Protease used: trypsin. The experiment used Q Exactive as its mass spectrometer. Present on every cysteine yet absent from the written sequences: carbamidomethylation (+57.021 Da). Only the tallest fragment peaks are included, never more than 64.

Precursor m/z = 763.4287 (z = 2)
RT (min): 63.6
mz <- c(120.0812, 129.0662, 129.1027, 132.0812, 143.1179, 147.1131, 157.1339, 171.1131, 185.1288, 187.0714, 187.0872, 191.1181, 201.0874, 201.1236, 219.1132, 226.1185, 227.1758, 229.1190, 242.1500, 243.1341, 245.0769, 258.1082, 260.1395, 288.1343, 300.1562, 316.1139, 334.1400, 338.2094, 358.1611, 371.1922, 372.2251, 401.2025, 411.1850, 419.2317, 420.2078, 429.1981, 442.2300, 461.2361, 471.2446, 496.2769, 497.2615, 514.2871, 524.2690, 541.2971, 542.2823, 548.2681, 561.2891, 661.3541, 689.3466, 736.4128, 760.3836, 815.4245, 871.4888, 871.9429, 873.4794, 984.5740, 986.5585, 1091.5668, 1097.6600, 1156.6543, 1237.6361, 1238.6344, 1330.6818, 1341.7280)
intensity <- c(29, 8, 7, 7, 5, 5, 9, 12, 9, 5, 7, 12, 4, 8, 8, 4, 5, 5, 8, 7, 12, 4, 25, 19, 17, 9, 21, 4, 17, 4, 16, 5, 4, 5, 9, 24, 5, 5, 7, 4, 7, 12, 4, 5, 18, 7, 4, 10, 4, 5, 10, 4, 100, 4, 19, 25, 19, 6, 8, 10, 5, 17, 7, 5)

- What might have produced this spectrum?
  LADELLPLLQGSEK - 99%

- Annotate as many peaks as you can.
  y1-H2O at 129.1027, y1 at 147.1131, a2 at 157.1339, b2 at 185.1288, b3 at 300.1562, internal-ADE at 316.1139, internal-DEL at 358.1611, a4 at 401.2025, b4-H2O at 411.1850, y4 at 420.2078, b4 at 429.1981, internal-DELL at 471.2446, a5 at 514.2871, b5-H2O at 524.2690, b5 at 542.2823, y5 at 548.2681, y6 at 661.3541, y8 at 871.4888, y9 at 984.5740, y10 at 1097.6600, y12 at 1341.7280
Further peaks fit a co-eluting peptide: VAAEGIILAEVAADGK, 2+, precursor 763.93. Ions: b2 at 171.1131, b3 at 242.1500, b4 at 371.1922, y5 at 461.2361, b6 at 541.2971, y7 at 689.3466, y8 at 760.3836, y9 at 873.4794, y10 at 986.5585, y12 at 1156.6543